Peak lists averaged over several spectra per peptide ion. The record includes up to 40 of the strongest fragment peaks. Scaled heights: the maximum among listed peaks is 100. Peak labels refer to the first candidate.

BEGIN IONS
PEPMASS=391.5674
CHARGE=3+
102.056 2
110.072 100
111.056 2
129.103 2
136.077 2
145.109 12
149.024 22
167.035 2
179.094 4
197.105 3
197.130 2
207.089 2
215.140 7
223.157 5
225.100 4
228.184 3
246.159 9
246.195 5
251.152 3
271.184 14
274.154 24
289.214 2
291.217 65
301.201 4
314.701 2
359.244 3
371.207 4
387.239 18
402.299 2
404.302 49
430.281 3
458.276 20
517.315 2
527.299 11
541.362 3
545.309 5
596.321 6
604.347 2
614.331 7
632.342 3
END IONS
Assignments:
291.217	y1 +K(itraq4)
404.302	y2 +L
541.362	y3 +H
271.184	y3^2
314.701	y4^2 +S
274.154	b1 +(itraq4)-E
387.239	b2 +L
458.276	b3 +A
545.309	b4 +S
632.342	b5 +S
527.299	b4-H2O
614.331	b5-H2O
246.159	a1
359.244	a2
430.281	a3
517.315	a4
604.347	a5
197.105	internal SH-CO
207.089	internal SH-H2O
223.157	internal HL-CO
225.100	internal SH
251.152	internal HL
102.056	imm(E)
110.072	imm(H)
145.109	tag ion
Likeliest peptide: (itraq4)-ELASSHLK(itraq4)
How sure: almost certain, 99%
Not ruled out: none found
Mods: an iTRAQ 4-plex tag on the N-terminus and an iTRAQ 4-plex tag on K8 | Formula: C46[13C]6H89N13[15N]2O15 | Calculated monoisotopic mass: 1171.6805 Da | Explained intensity: 84% | Backbone bonds with an ion: 7 of 7

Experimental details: This one is from Plasmodium falciparum. MS/MS fragmentation: HCD.